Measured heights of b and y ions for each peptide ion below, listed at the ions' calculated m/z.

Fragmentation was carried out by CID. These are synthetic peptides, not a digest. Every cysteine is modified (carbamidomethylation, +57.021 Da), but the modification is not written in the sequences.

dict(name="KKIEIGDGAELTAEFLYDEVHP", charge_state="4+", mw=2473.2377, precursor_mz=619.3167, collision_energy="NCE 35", peaks=[(1433.695, 0.01, "y12"), (1180.094, 0.01, "b21++"), (1154.642, 0.01, "b11"), (1148.526, 0.01, "y9"), (1111.565, 0.01, "b20++"), (1109.531, 0.03, "y20++"), (1062.031, 0.10, "b19++"), (1052.989, 0.01, "y19++"), (1041.557, 0.01, "b10"), (1019.483, 0.04, "y8"), (997.509, 0.03, "b18++"), (988.468, 0.01, "y18++"), (939.996, 0.05, "b17++"), (931.926, 0.02, "y17++"), (912.515, 0.02, "b9"), (903.415, 0.02, "y16++"), (872.415, 0.12, "y7"), (858.464, 0.56, "b16++"), (845.902, 0.12, "y15++"), (841.478, 0.04, "b8"), (817.391, 0.03, "y14++"), (801.922, 0.92, "b15++"), (787.065, 1.00, "b21+++"), (784.456, 0.05, "b7"), (782.721, 0.07, "y21+++"), (781.872, 0.12, "y13++"), (759.331, 0.54, "y6"), (741.379, 0.30, "b20+++"), (728.388, 0.53, "b14++"), (717.351, 0.03, "y12++"), (708.356, 0.16, "b19+++"), (669.429, 0.03, "b6"), (665.342, 0.16, "b18+++"), (663.867, 0.14, "b13++"), (628.348, 0.05, "b12++"), (612.408, 0.04, "b5"), (610.285, 0.85, "y10++"), (596.267, 0.55, "y5"), (572.645, 0.59, "b16+++"), (534.951, 0.30, "b15+++"), (521.282, 0.06, "b10++"), (510.245, 0.12, "y8++"), (499.324, 0.04, "b4"), (485.928, 0.12, "b14+++"), (481.241, 0.09, "y4"), (442.914, 0.02, "b13+++"), (436.711, 0.11, "y7++"), (421.243, 0.03, "b8++"), (419.235, 0.03, "b12+++"), (385.552, 0.02, "b11+++"), (380.169, 0.13, "y6++"), (370.281, 0.01, "b3"), (352.198, 0.05, "y3"), (347.857, 0.02, "b10+++"), (335.218, 0.01, "b6++"), (304.843, 0.01, "b9+++"), (281.164, 0.02, "b8+++"), (262.157, 0.01, "b7+++"), (257.197, 0.01, "b2"), (253.130, 0.07, "y2"), (250.166, 0.01, "b4++"), (241.124, 0.01, "y4++"), (204.807, 0.01, "b5+++")])

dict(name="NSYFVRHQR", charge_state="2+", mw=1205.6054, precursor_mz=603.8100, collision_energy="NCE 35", peaks=[(1092.570, 0.01, "y8"), (1032.501, 1.00, "b8"), (1005.538, 0.05, "y7"), (904.442, 0.25, "b7"), (842.474, 0.08, "y6"), (767.383, 0.45, "b6"), (695.406, 0.04, "y5"), (611.282, 0.07, "b5"), (546.789, 0.47, "y8++"), (516.754, 0.28, "b8++"), (512.214, 0.13, "b4"), (503.272, 0.37, "y7++"), (452.725, 0.05, "b7++"), (440.236, 0.76, "y3"), (421.741, 0.21, "y6++"), (384.195, 0.08, "b6++"), (365.146, 0.42, "b3"), (348.207, 0.11, "y5++"), (303.178, 0.17, "y2"), (298.672, 0.01, "y4++"), (202.082, 0.07, "b2"), (175.119, 0.20, "y1")])

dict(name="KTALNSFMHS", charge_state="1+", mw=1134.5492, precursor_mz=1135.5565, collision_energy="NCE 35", peaks=[(1030.514, 1.00, "b9"), (1007.461, 0.14, "y9"), (906.414, 0.11, "y8"), (893.455, 0.32, "b8"), (835.377, 0.06, "y7"), (762.414, 0.11, "b7"), (722.293, 0.06, "y6"), (615.346, 0.02, "b6"), (608.250, 0.04, "y5"), (528.314, 0.01, "b5"), (521.218, 0.02, "y4"), (414.271, 0.01, "b4"), (374.149, 0.01, "y3")])

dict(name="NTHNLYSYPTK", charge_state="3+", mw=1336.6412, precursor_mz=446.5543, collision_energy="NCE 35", peaks=[(1122.558, 0.01, "y9"), (993.442, 0.01, "b8"), (871.456, 0.01, "y7"), (830.379, 0.01, "b7"), (758.372, 0.14, "y6"), (743.347, 0.05, "b6"), (612.306, 0.10, "y10++"), (596.275, 0.32, "b10++"), (595.309, 1.00, "y5"), (580.284, 0.15, "b5"), (561.783, 0.12, "y9++"), (545.751, 0.01, "b9++"), (508.277, 0.15, "y4"), (497.225, 0.06, "b8++"), (493.253, 0.01, "y8++"), (467.200, 0.03, "b4"), (436.232, 0.01, "y7++"), (415.693, 0.06, "b7++"), (379.690, 0.14, "y6++"), (372.177, 0.28, "b6++"), (353.157, 0.01, "b3"), (345.213, 0.26, "y3"), (298.158, 0.08, "y5++"), (290.646, 0.08, "b5++"), (254.642, 0.04, "y4++"), (248.160, 0.01, "y2"), (234.104, 0.01, "b4++"), (216.098, 0.01, "b2"), (177.082, 0.01, "b3++"), (173.110, 0.01, "y3++"), (147.113, 0.01, "y1")])

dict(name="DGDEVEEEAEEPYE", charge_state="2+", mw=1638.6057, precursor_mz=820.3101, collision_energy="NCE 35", peaks=[(1492.560, 0.07, "b13"), (1329.496, 0.03, "b12"), (1232.444, 1.00, "b11"), (1223.495, 0.03, "y10"), (1124.427, 0.12, "y9"), (1103.401, 0.52, "b10"), (995.384, 0.17, "y8"), (974.359, 0.23, "b9"), (903.321, 0.45, "b8"), (866.341, 0.15, "y7"), (774.279, 0.22, "b7"), (737.299, 0.59, "y6"), (666.262, 0.40, "y5"), (645.236, 0.18, "b6"), (537.219, 0.26, "y4"), (516.194, 0.07, "b5"), (417.125, 0.06, "b4"), (408.177, 0.66, "y3"), (311.124, 0.14, "y2"), (288.083, 0.01, "b3")])

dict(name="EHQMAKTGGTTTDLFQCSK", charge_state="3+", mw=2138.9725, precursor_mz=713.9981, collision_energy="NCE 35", peaks=[(1614.779, 0.01, "y15"), (1543.742, 0.01, "y14"), (1471.685, 0.01, "b14"), (1415.647, 0.02, "y13"), (1358.600, 0.01, "b13"), (1314.599, 0.03, "y12"), (1257.578, 0.02, "y11"), (1243.574, 0.01, "b12"), (1200.557, 0.02, "y10"), (1142.526, 0.01, "b11"), (1099.509, 0.14, "y9"), (1041.478, 0.02, "b10"), (998.461, 0.40, "y8"), (953.925, 0.02, "b17++"), (940.431, 0.04, "b9"), (937.443, 1.00, "y17++"), (897.413, 0.37, "y7"), (873.909, 0.72, "b16++"), (873.413, 0.72, "y16++"), (826.388, 0.01, "b7"), (809.880, 0.10, "b15++"), (807.893, 0.55, "y15++"), (782.387, 0.37, "y6"), (772.375, 0.30, "y14++"), (736.346, 0.09, "b14++"), (725.340, 0.01, "b6"), (708.327, 0.01, "y13++"), (679.804, 0.11, "b13++"), (669.302, 0.62, "y5"), (657.803, 0.04, "y12++"), (629.293, 0.04, "y11++"), (622.290, 0.09, "b12++"), (600.782, 0.04, "y10++"), (597.245, 0.08, "b5"), (571.767, 0.03, "b11++"), (550.258, 0.05, "y9++"), (526.208, 0.05, "b4"), (522.234, 0.24, "y4"), (521.243, 0.03, "b10++"), (499.734, 0.05, "y8++"), (470.719, 0.02, "b9++"), (449.210, 0.01, "y7++"), (442.208, 0.02, "b8++"), (395.167, 0.12, "b3"), (394.175, 0.17, "y3"), (391.697, 0.02, "y6++"), (363.174, 0.01, "b6++"), (335.155, 0.01, "y5++"), (299.126, 0.01, "b5++"), (267.109, 0.16, "b2"), (261.621, 0.01, "y4++"), (234.145, 0.02, "y2")])

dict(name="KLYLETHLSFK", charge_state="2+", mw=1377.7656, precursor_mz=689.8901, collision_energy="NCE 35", peaks=[(1250.678, 0.40, "y10"), (1232.667, 0.19, "b10"), (1137.594, 1.00, "y9"), (1085.599, 0.21, "b9"), (998.567, 0.35, "b8"), (974.531, 0.61, "y8"), (885.483, 0.15, "b7"), (861.446, 0.64, "y7"), (748.424, 0.07, "b6"), (732.404, 0.50, "y6"), (647.376, 0.23, "b5"), (631.356, 0.22, "y5"), (625.843, 0.89, "y10++"), (616.837, 0.24, "b10++"), (569.301, 0.39, "y9++"), (543.303, 0.17, "b9++"), (518.334, 0.18, "b4"), (499.787, 0.11, "b8++"), (494.297, 0.21, "y4"), (487.769, 0.10, "y8++"), (443.245, 0.07, "b7++"), (431.227, 0.02, "y7++"), (405.250, 0.09, "b3"), (381.213, 0.32, "y3"), (324.192, 0.01, "b5++"), (316.182, 0.01, "y5++"), (294.181, 0.11, "y2"), (242.186, 0.08, "b2")])

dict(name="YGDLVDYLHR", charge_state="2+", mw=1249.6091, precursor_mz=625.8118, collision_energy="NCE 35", peaks=[(1087.553, 0.03, "y9"), (1076.505, 0.12, "b9"), (1030.532, 0.05, "y8"), (939.446, 0.05, "b8"), (915.505, 0.12, "y7"), (826.362, 0.04, "b7"), (802.421, 0.66, "y6"), (703.352, 1.00, "y5"), (663.298, 0.10, "b6"), (588.325, 0.40, "y4"), (548.271, 0.14, "b5"), (544.280, 0.18, "y9++"), (538.756, 0.01, "b9++"), (515.769, 0.19, "y8++"), (458.256, 0.13, "y7++"), (449.203, 0.13, "b4"), (425.262, 0.14, "y3"), (401.714, 0.02, "y6++"), (352.180, 0.01, "y5++"), (336.119, 0.39, "b3"), (312.178, 0.13, "y2"), (221.092, 0.03, "b2"), (175.119, 0.01, "y1")])

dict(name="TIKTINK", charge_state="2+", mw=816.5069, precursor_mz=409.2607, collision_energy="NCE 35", peaks=[(716.466, 0.01, "y6"), (671.409, 0.09, "b6"), (603.382, 1.00, "y5"), (557.366, 0.06, "b5"), (475.287, 0.28, "y4"), (444.282, 0.03, "b4"), (374.240, 0.10, "y3"), (358.737, 0.07, "y6++"), (343.234, 0.03, "b3"), (336.208, 0.01, "b6++"), (302.195, 0.15, "y5++"), (279.186, 0.02, "b5++"), (261.156, 0.04, "y2"), (238.147, 0.01, "y4++"), (215.139, 0.18, "b2"), (147.113, 0.14, "y1")])

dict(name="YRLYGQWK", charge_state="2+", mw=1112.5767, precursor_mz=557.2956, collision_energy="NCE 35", peaks=[(967.478, 0.61, "b7"), (950.521, 0.03, "y7"), (794.420, 0.25, "y6"), (781.399, 1.00, "b6"), (681.336, 0.09, "y5"), (653.341, 0.11, "b5"), (596.319, 0.18, "b4"), (518.272, 0.14, "y4"), (484.243, 0.07, "b7++"), (475.764, 0.08, "y7++"), (461.251, 0.07, "y3"), (433.256, 0.05, "b3"), (391.203, 0.01, "b6++"), (333.192, 0.23, "y2"), (327.174, 0.01, "b5++"), (320.172, 0.10, "b2")])